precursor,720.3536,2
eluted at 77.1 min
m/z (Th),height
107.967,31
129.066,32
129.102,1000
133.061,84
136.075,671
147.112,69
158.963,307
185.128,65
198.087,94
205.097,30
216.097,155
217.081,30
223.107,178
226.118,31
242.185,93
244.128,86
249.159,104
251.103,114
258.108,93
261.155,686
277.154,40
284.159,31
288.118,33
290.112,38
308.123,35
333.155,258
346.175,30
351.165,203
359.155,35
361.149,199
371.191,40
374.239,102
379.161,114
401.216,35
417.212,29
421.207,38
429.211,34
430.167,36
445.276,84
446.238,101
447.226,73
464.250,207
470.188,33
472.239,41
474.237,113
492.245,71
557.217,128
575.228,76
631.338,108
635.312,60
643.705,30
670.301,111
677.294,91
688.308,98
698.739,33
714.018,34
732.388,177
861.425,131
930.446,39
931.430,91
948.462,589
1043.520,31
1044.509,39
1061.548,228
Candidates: {"AGSYLSETGEAIKN": "99%"}
Modifications: none | Molecular formula: C61H98N16O24 | Monoisotopic mass: 1438.6940 Da | Cleavages seen: 11 of 13 | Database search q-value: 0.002 | Order not shown by the fragments: A1-G2, G9-E10
Assignments: 133.061 (y1), 261.155 (y2), 374.239 (y3), 445.276 (y4), 631.338 (y6), 732.388 (y7), 861.425 (y8), 948.462 (y9), 1061.548 (y10), 129.066 (b2), 216.097 (b3), 379.161 (b4), 492.245 (b5), 244.128 (y2-NH3), 930.446 (y9-H2O), 931.430 (y9-NH3), 198.087 (b3-H2O), 361.149 (b4-H2O), 474.237 (b5-H2O), 351.165 (a4), 464.250 (a5), 185.128 (int(AI)), 217.081 (int(SE)), 223.107 (int(SY-CO)), 242.185 (int(IK)), 249.159 (int(YL-CO)), 251.103 (int(SY)), 258.108 (int(GEA)), 277.154 (int(YL)), 288.118 (int(ETG)), 290.112 (int(GSY-H2O)), 308.123 (int(GSY)), 359.155 (int(TGEA)), 371.191 (int(GEAI)), 421.207 (int(GSYL)), 136.075 (Y immonium)

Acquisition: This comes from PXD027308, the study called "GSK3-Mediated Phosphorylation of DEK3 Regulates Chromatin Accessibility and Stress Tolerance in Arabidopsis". The biological source of the sample is Arabidopsis thaliana. Sample details: material: seedling nuclei; time: 10 days old; genotype: DEK3 T313D-GFP (phospho-mimic); treatment: GFP immunoprecipitation; extract: anti-GFP pull-down of cross-linked nuclear extract. Digestion: trypsin. Fragment spectra were generated by HCD and measured on Q Exactive.